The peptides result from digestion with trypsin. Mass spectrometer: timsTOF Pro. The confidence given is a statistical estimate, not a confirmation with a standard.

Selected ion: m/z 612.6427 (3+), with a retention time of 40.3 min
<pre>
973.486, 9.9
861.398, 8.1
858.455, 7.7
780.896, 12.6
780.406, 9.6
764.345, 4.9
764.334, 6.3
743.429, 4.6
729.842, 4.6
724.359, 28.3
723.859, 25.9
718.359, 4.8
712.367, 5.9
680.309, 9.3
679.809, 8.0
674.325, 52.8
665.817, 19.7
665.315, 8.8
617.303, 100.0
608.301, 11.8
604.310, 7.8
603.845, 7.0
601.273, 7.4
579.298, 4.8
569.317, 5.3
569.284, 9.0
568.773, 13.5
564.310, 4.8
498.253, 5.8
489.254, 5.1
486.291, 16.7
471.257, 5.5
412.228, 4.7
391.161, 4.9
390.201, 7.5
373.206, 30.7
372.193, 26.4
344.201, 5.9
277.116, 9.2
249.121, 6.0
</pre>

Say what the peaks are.
- y3, 373.206
- y4, 486.291
- y6, 743.429
- y7, 858.455
- y8, 973.486
- y9^2, 568.773
- y10^2, 617.303
- y11^2, 674.325
- y12^2, 723.859
- y13^2, 780.406
- b2, 277.116
- b3, 390.201
- y10-H2O^2, 608.301
- y11-H2O^2, 665.315
- y11-NH3^2, 665.817
- b3-H2O, 372.193
- b4-H2O, 471.257
- a2, 249.121
- y12^2 M+1, 724.359

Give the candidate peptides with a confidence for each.
EFIVNPYDDEKLPEK (99%)

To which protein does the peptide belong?
Biopolymer transporter ExbD (CE91St7_22830, A0A076IW69), residues 93 to 107.